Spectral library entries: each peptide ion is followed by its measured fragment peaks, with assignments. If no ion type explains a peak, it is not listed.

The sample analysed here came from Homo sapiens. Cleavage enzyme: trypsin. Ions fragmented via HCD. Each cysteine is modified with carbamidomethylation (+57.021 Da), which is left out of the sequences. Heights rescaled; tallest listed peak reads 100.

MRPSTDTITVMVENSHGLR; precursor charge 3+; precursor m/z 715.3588
173.128|14.85 internal-TV-CO, 175.119|12.38 y(1), 187.144|17.69 internal-TI-CO, 201.123|18.31 internal-TV, 215.139|17.34 internal-TI
482.282|15.06 y(4), 493.243|41.64 b(9)-H2O^2+, 502.247|47.04 b(9)^2+, 521.760|22.45 y(9)^2+, 542.776|45.07 b(10)-H2O^2+
569.315|13.26 y(5), 683.359|45.67 y(6), 688.307|20.09 b(6), 771.342|14.66 b(7)-H2O, 789.354|64.38 b(7)
812.400|99.47 y(7), 874.439|20.36 a(8), 902.438|38.98 b(8), 911.468|100.00 y(8), 985.475|56.79 b(18)^2+
1003.486|40.71 b(9), 1042.509|90.68 y(9), 1102.552|55.69 b(10), 1141.575|34.49 y(10), 1205.593|22.32 a(11)
1233.588|23.19 b(11), 1242.625|38.95 y(11)
Confidence: 99%